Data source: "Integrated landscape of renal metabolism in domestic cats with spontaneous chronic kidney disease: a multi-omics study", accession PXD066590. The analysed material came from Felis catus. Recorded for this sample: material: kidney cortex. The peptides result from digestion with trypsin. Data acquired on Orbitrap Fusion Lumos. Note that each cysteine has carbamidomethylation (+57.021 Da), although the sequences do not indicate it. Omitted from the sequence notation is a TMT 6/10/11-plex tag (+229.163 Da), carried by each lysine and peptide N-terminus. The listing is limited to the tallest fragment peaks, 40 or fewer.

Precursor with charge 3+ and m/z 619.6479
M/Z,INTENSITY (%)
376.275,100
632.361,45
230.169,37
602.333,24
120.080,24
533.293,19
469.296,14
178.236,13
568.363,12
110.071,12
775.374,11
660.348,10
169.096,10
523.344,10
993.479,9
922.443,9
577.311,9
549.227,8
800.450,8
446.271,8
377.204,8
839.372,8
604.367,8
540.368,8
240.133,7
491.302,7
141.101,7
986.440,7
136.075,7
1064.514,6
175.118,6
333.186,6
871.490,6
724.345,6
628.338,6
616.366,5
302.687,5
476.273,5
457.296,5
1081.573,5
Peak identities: b4 632.361; intact tag 230.169; imm F 120.080; b3 533.293; b3-64 469.296; b4-64 568.363; y7-64 775.374; y6-64 660.348; y9-64 993.479; y8-64 922.443; y5 577.311; b6 800.450; y4 446.271; b1 377.204; y7 839.372; a4 604.367; internal-PAA 240.133; y8 986.440; y10-64 1064.514; y1 175.118; y3 333.186; b7 871.490; y6 724.345; b2 476.273
Best hit: M(+15.99)VGVPAAFDM(+15.99)MLTGR (confidence 0.90); else M(+15.99)VGVPAAFDMM(+15.99)LTGR (confidence 0.05)
Localization is not certain.
Calculated mass: 1855.9197 Da; Mass error: +1.1 ppm; Share of listed intensity explained: 55%; Source protein: enoyl-CoA hydratase (HADHA, A0ABI7XMS2); Measured neutral mass: 1855.922 Da; Residues the ladder does not order: P5-A6, T13-G14